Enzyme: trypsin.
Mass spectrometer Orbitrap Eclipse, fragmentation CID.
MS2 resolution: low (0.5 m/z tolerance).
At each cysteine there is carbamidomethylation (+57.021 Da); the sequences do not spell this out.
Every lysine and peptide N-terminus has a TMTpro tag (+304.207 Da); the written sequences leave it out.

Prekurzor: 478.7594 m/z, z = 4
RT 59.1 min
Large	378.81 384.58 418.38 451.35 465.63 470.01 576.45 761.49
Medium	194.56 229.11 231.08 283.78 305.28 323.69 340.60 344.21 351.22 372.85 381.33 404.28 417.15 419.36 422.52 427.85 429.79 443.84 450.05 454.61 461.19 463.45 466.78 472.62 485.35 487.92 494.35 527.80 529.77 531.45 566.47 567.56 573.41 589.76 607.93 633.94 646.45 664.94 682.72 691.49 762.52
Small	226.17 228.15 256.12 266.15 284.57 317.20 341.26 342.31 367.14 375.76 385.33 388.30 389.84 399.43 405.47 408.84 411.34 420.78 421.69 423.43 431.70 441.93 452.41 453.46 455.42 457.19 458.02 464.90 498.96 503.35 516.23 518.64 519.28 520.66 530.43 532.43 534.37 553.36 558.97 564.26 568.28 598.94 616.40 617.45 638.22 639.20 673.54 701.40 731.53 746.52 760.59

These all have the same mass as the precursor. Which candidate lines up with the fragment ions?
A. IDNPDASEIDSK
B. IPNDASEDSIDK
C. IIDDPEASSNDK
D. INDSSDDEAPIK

The answer is IIDDPEASSNDK, option C. Per candidate, the matched b and y ions number 3 for A, 6 for B, 16 for C and 8 for D.

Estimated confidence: 99%
Identified fragments: 451.35 -> y1; 566.47 -> y2; 463.45 -> y6(2+); 527.80 -> y7(2+); 576.45 -> y8(2+); 633.94 -> y9(2+); 691.49 -> y10(2+); 418.38 -> b1; 531.45 -> b2; 646.45 -> b3; 761.49 -> b4; 494.35 -> b6(2+); 529.77 -> b7(2+); 573.41 -> b8(2+); 731.53 -> b11(2+); 419.36 -> b1+i; 452.41 -> y1+i; 532.43 -> b2+i; 762.52 -> b4+i